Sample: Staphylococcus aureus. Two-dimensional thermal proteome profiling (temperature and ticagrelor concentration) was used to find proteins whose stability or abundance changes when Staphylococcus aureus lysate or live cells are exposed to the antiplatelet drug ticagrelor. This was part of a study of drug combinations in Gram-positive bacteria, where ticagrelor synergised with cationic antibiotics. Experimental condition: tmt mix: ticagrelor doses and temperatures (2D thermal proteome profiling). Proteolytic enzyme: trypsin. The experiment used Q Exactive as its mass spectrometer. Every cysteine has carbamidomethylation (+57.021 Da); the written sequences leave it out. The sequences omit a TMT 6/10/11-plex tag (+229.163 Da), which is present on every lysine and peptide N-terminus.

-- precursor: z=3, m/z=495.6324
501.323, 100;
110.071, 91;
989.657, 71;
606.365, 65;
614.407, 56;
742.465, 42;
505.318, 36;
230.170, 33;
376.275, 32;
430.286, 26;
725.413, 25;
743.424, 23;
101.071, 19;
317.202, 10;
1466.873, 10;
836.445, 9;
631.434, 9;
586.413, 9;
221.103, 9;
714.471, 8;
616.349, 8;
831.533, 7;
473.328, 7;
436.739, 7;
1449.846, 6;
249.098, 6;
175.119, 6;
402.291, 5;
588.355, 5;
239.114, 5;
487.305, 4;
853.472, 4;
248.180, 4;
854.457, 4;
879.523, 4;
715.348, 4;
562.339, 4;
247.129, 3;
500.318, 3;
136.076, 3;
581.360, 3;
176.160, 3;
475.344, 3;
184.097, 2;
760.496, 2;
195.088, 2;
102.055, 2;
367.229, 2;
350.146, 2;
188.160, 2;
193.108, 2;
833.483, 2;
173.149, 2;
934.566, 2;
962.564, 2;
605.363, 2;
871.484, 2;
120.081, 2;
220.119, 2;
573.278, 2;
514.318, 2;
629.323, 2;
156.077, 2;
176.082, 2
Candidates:
  SIAIQHTEK | firm, 99%
Mods: only the fixed ones
Formula: C60[13C]8H115N15[15N]2O19
Theoretical neutral mass: 1483.8764 Da
Precursor mass error: -0.7 ppm
Bonds covered: 8 of 8
Neutral mass: 1483.875 Da
Explained peaks: 376.275 [y1], 505.318 [y2], 606.365 [y3], 743.424 [y4], 871.484 [y5], 317.202 [b1], 430.286 [b2], 501.323 [b3], 614.407 [b4], 742.465 [b5], 879.523 [b6], 487.305 [y2-18], 588.355 [y3-18], 725.413 [y4-18], 853.472 [y5-18], 854.457 [y5-17], 962.564 [b7-18], 402.291 [a2], 473.328 [a3], 586.413 [a4], 714.471 [a5], 221.103 [internal-HT-18], 239.114 [internal-HT], 101.071 [imm. Q], 102.055 [imm. E], 110.071 [imm. H], 230.170 [whole tag]